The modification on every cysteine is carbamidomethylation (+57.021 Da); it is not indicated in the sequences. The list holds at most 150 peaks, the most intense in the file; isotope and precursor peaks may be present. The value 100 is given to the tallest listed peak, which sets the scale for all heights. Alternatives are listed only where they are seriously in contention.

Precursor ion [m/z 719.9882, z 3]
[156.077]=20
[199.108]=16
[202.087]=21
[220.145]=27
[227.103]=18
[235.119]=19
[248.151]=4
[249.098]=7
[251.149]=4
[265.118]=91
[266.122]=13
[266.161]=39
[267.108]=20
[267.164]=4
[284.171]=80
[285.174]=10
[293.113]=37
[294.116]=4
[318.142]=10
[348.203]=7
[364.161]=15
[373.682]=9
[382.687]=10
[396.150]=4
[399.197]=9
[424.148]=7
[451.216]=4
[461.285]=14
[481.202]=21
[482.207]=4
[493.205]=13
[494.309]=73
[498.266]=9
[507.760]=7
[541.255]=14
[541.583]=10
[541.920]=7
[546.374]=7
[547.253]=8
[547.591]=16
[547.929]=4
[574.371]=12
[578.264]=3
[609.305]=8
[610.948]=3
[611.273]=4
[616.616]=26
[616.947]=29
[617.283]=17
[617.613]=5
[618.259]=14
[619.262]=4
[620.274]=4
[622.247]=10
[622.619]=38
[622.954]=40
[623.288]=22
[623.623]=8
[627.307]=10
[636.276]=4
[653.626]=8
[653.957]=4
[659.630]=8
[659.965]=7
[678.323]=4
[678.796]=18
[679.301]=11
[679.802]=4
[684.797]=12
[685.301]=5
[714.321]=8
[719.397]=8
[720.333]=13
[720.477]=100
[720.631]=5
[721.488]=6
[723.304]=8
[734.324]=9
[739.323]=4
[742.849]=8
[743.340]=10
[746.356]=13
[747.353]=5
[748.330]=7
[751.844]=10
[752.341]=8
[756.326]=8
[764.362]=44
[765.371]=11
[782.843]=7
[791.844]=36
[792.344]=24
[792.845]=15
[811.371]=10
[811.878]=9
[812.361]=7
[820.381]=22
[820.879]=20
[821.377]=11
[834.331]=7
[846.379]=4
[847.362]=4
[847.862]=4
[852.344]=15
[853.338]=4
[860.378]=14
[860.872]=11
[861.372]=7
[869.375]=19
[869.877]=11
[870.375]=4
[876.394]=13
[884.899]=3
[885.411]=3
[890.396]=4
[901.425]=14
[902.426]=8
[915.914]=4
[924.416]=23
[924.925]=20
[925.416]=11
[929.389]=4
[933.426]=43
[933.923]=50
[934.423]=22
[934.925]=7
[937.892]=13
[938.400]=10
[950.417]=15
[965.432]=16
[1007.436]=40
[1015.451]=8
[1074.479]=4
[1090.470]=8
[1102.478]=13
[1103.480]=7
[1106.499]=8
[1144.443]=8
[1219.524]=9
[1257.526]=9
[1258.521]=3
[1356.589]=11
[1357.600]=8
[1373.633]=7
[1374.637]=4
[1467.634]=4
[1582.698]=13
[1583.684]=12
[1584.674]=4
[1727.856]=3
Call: YEPEHEETELHHEVDHK (confidence 99%)
Theoretical neutral mass: 2156.9399 Da; Precursor error: +1.3 ppm; Share of listed intensity explained: 46%; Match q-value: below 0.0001; Source protein: GEO13396p1 (Dmel\CG14770, Q9W5A2); Protein positions: 47-63; Measured neutral mass: 2156.943 Da
Peaks accounted for:
mz,ion
265.118,a2
266.122,a2 M+1
266.161,y2-H2O
267.164,y2-H2O M+1
284.171,y2
285.174,y2 M+1
293.113,b2
294.116,b2 M+1
364.161,PEH internal
373.682,y6-H2O 2+
382.687,y6 2+
396.150,EHE internal
399.197,y3
451.216,y7 2+
481.202,HEVD internal
482.207,HEVD internal M+1
493.205,EPEH internal
498.266,y4
507.760,y8 2+
609.305,y5-H2O
622.247,PEHEE internal
622.619,y15 3+
622.954,y15 3+ M+1
623.288,y15 3+ M+2
623.623,y15 3+ M+3
627.307,y5
678.323,y11-H2O 2+
742.849,y12-H2O 2+
743.340,y12-NH3 2+
746.356,y6-H2O
747.353,y6-H2O M+1
751.844,y12 2+
752.341,y12 2+ M+1
764.362,y6
765.371,y6 M+1
811.371,y13-H2O 2+
811.878,y13-H2O 2+ M+1
820.381,y13 2+
820.879,y13 2+ M+1
821.377,y13 2+ M+2
876.394,y14-NH3 2+
884.899,y14 2+
901.425,y7
902.426,y7 M+1
924.416,y15-H2O 2+
924.925,y15-H2O 2+ M+1
933.426,y15 2+
933.923,y15 2+ M+1
934.423,y15 2+ M+2
934.925,y15 2+ M+3
937.892,b15 2+
938.400,b15 2+ M+1
1144.443,b9
1257.526,b10
1258.521,b10 M+1
1373.633,y11
1374.637,y11 M+1

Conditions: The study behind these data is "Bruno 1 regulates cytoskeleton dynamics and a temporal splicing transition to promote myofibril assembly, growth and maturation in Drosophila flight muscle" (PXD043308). The origin of the sample is Drosophila melanogaster. The sample: material: flight muscle. The proteins had been digested by trypsin. Recorded with HCD fragmentation (instrument: Q Exactive HF).